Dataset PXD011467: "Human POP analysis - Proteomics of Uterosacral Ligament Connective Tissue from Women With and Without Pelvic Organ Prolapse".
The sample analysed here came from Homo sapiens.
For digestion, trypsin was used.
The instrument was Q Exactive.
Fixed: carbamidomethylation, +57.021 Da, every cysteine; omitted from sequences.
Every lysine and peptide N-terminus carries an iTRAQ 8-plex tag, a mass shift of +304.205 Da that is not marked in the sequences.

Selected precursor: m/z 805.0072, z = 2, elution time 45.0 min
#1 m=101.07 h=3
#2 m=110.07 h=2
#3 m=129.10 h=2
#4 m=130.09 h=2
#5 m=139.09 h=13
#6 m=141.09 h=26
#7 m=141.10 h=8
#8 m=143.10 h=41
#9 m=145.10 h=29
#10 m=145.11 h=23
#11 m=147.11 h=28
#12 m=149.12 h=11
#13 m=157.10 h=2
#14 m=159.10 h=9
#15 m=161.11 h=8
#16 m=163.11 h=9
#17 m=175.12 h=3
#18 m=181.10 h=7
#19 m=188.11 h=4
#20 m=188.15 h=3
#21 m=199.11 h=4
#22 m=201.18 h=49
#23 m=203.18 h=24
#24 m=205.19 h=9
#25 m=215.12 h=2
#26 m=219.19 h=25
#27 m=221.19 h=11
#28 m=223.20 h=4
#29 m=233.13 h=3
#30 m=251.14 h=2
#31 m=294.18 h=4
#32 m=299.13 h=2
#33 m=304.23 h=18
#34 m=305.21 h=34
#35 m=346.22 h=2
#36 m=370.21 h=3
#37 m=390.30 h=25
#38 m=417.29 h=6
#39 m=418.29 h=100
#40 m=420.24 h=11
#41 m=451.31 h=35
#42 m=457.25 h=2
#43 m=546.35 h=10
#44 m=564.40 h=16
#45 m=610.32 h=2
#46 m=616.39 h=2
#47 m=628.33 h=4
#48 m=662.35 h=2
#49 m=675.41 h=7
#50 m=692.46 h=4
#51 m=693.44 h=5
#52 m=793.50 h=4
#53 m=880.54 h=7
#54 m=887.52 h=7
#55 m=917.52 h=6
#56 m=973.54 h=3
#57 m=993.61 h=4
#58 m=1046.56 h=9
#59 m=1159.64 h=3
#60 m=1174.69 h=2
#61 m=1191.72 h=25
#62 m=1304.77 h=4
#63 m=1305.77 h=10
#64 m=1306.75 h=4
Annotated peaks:
451.31	y1
564.40	y2
692.46	y3
793.50	y4
880.54	y5
993.61	y6
1191.72	y8
418.29	b1
616.39	b3
1174.69	y8-NH3
390.30	a1
101.07	immonium Q
305.21	whole tag
Leading candidate: IPTISTQLK
Est. probability: 99%
Share of listed intensity explained: 35%
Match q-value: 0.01
Protein: Vinculin (VCL, P18206)
Position in protein: 1056-1064
Measured neutral mass: 1608.000 Da